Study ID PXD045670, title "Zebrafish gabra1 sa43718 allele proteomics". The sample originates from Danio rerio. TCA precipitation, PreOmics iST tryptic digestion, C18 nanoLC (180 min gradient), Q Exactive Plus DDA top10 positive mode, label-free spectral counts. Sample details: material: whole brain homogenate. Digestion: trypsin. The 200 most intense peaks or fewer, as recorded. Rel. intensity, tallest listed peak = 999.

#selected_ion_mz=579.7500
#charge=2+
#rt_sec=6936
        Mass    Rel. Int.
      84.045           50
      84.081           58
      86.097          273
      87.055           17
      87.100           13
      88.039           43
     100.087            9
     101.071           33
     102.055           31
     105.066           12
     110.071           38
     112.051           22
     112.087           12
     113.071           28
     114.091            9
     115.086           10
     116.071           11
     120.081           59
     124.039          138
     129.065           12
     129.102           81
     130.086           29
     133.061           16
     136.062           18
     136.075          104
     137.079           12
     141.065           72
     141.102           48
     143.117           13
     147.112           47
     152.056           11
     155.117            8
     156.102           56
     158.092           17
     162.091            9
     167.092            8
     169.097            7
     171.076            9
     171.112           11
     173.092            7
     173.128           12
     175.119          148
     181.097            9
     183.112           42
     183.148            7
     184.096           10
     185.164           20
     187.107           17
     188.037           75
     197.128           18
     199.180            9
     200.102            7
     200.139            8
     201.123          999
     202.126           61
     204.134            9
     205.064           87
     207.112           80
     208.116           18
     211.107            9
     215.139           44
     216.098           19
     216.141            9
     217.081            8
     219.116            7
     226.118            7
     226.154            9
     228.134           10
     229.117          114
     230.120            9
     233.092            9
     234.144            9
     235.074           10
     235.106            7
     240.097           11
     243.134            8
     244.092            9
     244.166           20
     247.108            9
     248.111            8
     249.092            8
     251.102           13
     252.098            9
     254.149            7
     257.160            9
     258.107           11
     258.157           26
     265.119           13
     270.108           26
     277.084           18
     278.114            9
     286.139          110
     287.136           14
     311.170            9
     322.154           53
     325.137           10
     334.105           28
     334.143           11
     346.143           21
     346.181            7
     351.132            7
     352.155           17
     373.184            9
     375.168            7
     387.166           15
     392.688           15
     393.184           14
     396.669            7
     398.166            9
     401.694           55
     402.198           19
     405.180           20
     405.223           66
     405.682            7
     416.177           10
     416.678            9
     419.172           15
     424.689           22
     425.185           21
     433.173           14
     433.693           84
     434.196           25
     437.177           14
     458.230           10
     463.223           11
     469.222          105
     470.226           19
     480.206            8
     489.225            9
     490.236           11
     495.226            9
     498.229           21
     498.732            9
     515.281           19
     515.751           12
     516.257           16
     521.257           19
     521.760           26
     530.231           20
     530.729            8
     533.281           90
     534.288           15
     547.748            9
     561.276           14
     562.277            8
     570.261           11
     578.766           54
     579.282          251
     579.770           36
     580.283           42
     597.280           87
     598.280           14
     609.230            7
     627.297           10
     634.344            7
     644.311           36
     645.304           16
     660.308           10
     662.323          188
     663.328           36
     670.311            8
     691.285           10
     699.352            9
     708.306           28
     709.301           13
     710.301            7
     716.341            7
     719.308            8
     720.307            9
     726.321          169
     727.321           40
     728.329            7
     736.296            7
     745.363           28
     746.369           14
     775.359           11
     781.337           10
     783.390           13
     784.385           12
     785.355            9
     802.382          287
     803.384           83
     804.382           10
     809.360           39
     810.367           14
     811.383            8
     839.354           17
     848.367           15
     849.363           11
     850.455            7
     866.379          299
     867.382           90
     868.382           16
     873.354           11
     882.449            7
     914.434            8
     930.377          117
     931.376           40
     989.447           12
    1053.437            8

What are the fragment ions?
y1 +R = 175.119, y2 +M[Oxidation] = 322.154, y3 +F = 469.222, y4 +Q = 597.280, y5 +E = 726.321, y6 +M[Oxidation] = 873.354, y6++ = 437.177, y7 +G = 930.377, b2 +DI = 229.117, b3 +G = 286.139, b4 +M[Oxidation] = 433.173, y1-NH3 = 158.092, y2-CH4SO = 258.157, y3-CH4SO = 405.223, y4-CH4SO = 533.281, y5-CH4SO = 662.323, y5-H2O = 708.306, y6-CH4SO = 809.360, y7-CH4SO = 866.379, b2-H2O = 211.107, a1 = 88.039, a2 = 201.123, a4 = 405.180, prec-CH4SO++ = 547.748, int(IG-CO) = 143.117, int(IG) = 171.112, int(GM[Oxidation]) = 205.064, int(EQ-H2O) = 240.097, int(EQ) = 258.107, int(M[Oxidation]E) = 277.084, int(GM[Oxidation]E) = 334.105, imm. E-H2O = 84.045, imm. L/I = 86.097, imm. Q = 101.071, imm. E = 102.055, imm. R-NH3 = 112.087, imm. F = 120.081, imm. L/I iso1 = 87.100, a2 iso1 = 202.126, b2 iso1 = 230.120, y3 iso1 = 470.226, y4-CH4SO iso1 = 534.288, y4 iso1 = 598.280, y5-CH4SO iso1 = 663.328, y5 iso1 = 727.321, y5 iso2 = 728.329, y6-CH4SO iso1 = 810.367, y7-CH4SO iso1 = 867.382, y7-CH4SO iso2 = 868.382, y7 iso1 = 931.376

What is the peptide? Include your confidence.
{"DIGM[Oxidation]EQFM[Oxidation]R": 0.99}

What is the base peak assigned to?
That's a2 at m/z 201.123, in other words the first 2 residues (DI), charge 1+, minus CO.

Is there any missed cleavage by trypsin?
Missed sites: 0.

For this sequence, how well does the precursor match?
The calculated m/z is 579.7495, so the error is +0.8 ppm.

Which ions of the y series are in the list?
y1, y2, y3, y4, y5, y6 and y7.